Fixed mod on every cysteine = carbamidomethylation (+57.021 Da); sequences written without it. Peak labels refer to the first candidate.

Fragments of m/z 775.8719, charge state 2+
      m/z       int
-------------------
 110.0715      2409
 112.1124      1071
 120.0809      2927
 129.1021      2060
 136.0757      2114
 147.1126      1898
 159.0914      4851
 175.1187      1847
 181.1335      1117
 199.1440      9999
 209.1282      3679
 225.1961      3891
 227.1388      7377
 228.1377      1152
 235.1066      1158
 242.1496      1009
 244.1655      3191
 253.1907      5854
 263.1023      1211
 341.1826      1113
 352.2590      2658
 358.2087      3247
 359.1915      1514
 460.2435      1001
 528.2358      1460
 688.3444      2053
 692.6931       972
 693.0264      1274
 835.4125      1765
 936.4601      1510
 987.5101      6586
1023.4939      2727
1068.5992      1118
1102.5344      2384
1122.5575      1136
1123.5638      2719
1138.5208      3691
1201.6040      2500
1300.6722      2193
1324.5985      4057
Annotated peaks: 147.1126 y1, 244.1655 y2, 358.2087 y3, 688.3444 y6, 835.4125 y7, 936.4601 y8, 1023.4939 y9, 1138.5208 y10, 1324.5985 y11, 227.1388 b2, 129.1021 y1-H2O, 341.1826 y3-NH3, 209.1282 b2-H2O, 199.1440 a2, 120.0809 F immonium, 159.0914 W immonium
Proposed sequence: (+26)-VTWDSTFCAVNPK
Confidence: probable
Theoretical neutral mass: 1549.7235 Da
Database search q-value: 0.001
Organism: Mus musculus
Order not fixed by the main ion series: V1-T2, C8-V10

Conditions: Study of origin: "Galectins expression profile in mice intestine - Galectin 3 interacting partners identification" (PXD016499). Source organism: Mus musculus. Proteins were subjected to digestion with trypsin. Spectra were acquired by HCD fragmentation.